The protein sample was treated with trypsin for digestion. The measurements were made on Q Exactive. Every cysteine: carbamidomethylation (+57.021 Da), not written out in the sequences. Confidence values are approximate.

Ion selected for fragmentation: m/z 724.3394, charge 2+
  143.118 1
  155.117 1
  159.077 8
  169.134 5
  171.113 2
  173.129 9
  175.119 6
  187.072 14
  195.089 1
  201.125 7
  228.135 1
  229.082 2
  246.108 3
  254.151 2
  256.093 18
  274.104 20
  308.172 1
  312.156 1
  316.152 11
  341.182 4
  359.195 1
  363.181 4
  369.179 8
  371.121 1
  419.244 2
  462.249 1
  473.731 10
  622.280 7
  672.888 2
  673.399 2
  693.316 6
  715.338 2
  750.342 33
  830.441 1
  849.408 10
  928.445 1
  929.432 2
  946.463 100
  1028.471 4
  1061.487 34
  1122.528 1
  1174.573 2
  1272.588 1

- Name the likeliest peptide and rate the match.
  DASIDPVGACVGMR [0.99]

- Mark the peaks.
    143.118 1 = ?
  155.117 1 = ?
  159.077 8 = a(2)
  169.134 5 = ?
  171.113 2 = ?
  173.129 9 = int. SI-CO
  175.119 6 = y(1)
  187.072 14 = b(2)
  195.089 1 = ?
  201.125 7 = int. SI
  228.135 1 = int. VGA
  229.082 2 = ?
  246.108 3 = a(3)
  254.151 2 = int. PVG
  256.093 18 = b(3)-H2O
  274.104 20 = b(3)
  308.172 1 = ?
  312.156 1 = int. DPV
  316.152 11 = int. SID
  341.182 4 = ?
  359.195 1 = ?
  363.181 4 = y(3)
  369.179 8 = b(4)-H2O
  371.121 1 = ?
  419.244 2 = ?
  462.249 1 = y(4)
  473.731 10 = y(9)^2
  622.280 7 = y(5)
  672.888 2 = ?
  673.399 2 = ?
  693.316 6 = y(6)
  715.338 2 = precursor-H2O^2
  750.342 33 = y(7)
  830.441 1 = ?
  849.408 10 = y(8)
  928.445 1 = ?
  929.432 2 = y(9)-NH3
  946.463 100 = y(9)
  1028.471 4 = ?
  1061.487 34 = y(10)
  1122.528 1 = ?
  1174.573 2 = y(11)
  1272.588 1 = ?